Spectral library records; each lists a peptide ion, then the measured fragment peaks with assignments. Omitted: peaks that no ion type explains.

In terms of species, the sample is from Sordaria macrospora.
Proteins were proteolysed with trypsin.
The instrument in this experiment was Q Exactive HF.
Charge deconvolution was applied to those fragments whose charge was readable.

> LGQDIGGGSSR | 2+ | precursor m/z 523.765
84.0451 ... 10 [Imm-Q-NH3]
86.0972 ... 61 [Imm-L/I]
101.0715 ... 22 [Imm-Q]
171.1130 ... 10 [b2]
175.1198 ... 12 [y1]
301.1144 ... 13 [internal-GQD]
414.1984 ... 24 [b4]
463.2269 ... 18 [y5]
520.2486 ... 100 [y6]
633.3326 ... 31 [y7]
748.3596 ... 35 [y8]
858.4044 ... 19 [y9-H2O]
933.4368 ... 17 [y10]
Assignment confidence: 99%

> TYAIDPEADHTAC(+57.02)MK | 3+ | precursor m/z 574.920
129.1027 ... 6 [y1-H2O]
130.0865 ... 4 [y1-NH3]
136.0760 ... 17 [Imm-Y]
147.1131 ... 6 [y1]
157.1339 ... 15 [internal-AI-CO]
185.1288 ... 8 [internal-AI]
199.1083 ... 5 [internal-PE-CO]
207.1134 ... 4 [internal-YA-CO]
227.1033 ... 6 [internal-PE]
229.1183 ... 3 [internal-ID]
235.1078 ... 3 [internal-YA]
237.1238 ... 84 [a2]
265.1188 ... 21 [b2]
278.1535 ... 4 [y2]
298.1398 ... 3 [internal-PEA]
300.1561 ... 5 [internal-AID]
336.1565 ... 8 [b3]
413.1664 ... 5 [internal-DPEA]
438.1848 ... 3 [y3]
509.2204 ... 5 [y4]
610.2694 ... 8 [y5]
747.3286 ... 10 [y6]
862.3556 ... 6 [y7]
933.3938 ... 16 [y8]
1044.4252 ... 4 [y9-H2O]
1062.4353 ... 10 [y9]
1141.4745 ... 9 [y10-H2O]
1159.4882 ... 100 [y10]
1256.5033 ... 5 [y11-H2O]
1274.5149 ... 24 [y11]
1458.6331 ... 7 [y13]
Assignment confidence: 99%

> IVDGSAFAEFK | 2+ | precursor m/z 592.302
84.0816 ... 7 [Imm-K-NH3]
86.0971 ... 100 [Imm-L/I]
120.0813 ... 14 [Imm-F]
129.1026 ... 17 [y1-H2O]
130.0868 ... 6 [y1-NH3]
147.1130 ... 11 [y1]
159.0767 ... 7 [internal-SA]
185.1651 ... 59 [a2]
213.1601 ... 17 [b2]
294.1810 ... 9 [y2]
423.2252 ... 6 [y3]
494.2617 ... 8 [y4]
856.4255 ... 8 [y8]
971.4469 ... 31 [y9]
1070.5175 ... 8 [y10]
Assignment confidence: 99%